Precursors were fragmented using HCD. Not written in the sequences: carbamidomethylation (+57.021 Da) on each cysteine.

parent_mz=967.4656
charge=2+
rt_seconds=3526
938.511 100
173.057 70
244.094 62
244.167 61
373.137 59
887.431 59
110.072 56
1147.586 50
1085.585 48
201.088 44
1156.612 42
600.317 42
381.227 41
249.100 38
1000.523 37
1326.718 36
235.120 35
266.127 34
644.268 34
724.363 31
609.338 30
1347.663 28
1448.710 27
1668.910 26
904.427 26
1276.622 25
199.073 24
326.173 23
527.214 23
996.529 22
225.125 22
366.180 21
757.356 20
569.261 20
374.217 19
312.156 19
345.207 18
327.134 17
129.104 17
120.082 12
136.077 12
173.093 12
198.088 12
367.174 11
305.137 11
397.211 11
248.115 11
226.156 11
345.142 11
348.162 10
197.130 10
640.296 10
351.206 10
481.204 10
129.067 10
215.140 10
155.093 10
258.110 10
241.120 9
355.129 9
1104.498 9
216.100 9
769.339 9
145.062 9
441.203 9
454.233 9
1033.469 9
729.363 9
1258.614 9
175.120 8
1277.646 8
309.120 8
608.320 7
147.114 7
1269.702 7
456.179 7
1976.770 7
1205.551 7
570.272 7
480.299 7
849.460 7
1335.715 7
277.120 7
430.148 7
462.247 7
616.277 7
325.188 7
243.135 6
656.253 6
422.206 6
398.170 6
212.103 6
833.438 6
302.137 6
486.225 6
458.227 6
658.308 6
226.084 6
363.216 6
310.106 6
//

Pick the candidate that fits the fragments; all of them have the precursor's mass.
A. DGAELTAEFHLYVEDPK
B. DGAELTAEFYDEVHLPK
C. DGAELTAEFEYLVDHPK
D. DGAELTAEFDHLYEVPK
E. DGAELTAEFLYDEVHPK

It is E, DGAELTAEFLYDEVHPK. The number of matched b and y ions is 12 for A, 12 for B, 13 for C, 12 for D and 17 for E.

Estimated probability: 99%
Fragment assignments: 147.114 [y1], 244.167 [y2], 381.227 [y3], 480.299 [y4], 609.338 [y5], 724.363 [y6], 887.431 [y7], 1000.523 [y8], 1147.586 [y9], 1276.622 [y10], 1347.663 [y11], 1448.710 [y12], 173.057 [b2], 244.094 [b3], 373.137 [b4], 486.225 [b5], 658.308 [b7], 129.104 [y1-H2O], 226.156 [y2-H2O], 363.216 [y3-H2O], 1258.614 [y10-H2O], 226.084 [b3-H2O], 355.129 [b4-H2O], 569.261 [b6-H2O], 640.296 [b7-H2O], 769.339 [b8-H2O], 145.062 [a2], 216.100 [a3], 345.142 [a4], 458.227 [a5], 129.067 [int. GA], 173.093 [int. TA], 197.130 [int. LT-H2O], 201.088 [int. AE], 215.140 [int. LT], 225.125 [int. EL-H2O], 235.120 [int. HP], 243.135 [int. EL], 258.110 [int. GAE], 277.120 [int. EF], 302.137 [int. TAE], 366.180 [int. EVH], 481.204 [int. DEVH], 110.072 [imm. H], 120.082 [imm. F], 136.077 [imm. Y]